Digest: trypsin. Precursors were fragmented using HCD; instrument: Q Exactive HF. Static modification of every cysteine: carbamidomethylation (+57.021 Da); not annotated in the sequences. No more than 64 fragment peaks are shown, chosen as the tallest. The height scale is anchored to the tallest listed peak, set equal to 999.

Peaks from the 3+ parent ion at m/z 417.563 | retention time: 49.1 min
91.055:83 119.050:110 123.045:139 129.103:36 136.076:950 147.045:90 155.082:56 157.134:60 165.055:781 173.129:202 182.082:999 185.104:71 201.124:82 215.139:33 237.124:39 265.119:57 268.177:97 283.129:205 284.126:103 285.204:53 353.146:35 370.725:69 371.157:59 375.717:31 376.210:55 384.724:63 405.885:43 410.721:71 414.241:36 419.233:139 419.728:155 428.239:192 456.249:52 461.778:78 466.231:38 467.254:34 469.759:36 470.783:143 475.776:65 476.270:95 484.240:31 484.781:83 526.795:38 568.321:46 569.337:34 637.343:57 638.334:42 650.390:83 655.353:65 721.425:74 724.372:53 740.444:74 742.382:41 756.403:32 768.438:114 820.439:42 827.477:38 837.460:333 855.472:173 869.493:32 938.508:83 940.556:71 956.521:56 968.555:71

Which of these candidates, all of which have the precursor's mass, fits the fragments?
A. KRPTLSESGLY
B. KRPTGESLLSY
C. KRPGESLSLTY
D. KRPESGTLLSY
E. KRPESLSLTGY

The peptide is KRPGESLSLTY (C). Tally of matched b and y ions: 3 for A, 4 for B, 11 for C, 5 for D and 2 for E.

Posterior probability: 99%
Peak identities:
- immonium Y, 136.076
- int. PG, 155.082
- int. SL-CO, 173.129
- y1, 182.082
- int. SL, 201.124
- int. LT, 215.139
- y2-H2O, 265.119
- b2-NH3, 268.177
- y2, 283.129
- int. PGE, 284.126
- b2, 285.204
- int. PGES, 371.157
- b7-H2O(2+), 375.717
- b7-NH3(2+), 376.210
- b7(2+), 384.724
- b8-H2O(2+), 419.233
- b8-NH3(2+), 419.728
- b8(2+), 428.239
- b9-H2O(2+), 475.776
- b9-NH3(2+), 476.270
- int. PGESL, 484.240
- b9(2+), 484.781
- b10-NH3(2+), 526.795
- b5, 568.321
- b6-H2O, 637.343
- b6, 655.353
- a7, 740.444
- b7, 768.438
- a8, 827.477
- b8-H2O, 837.460
- b8, 855.472
- a9, 940.556
- b9, 968.555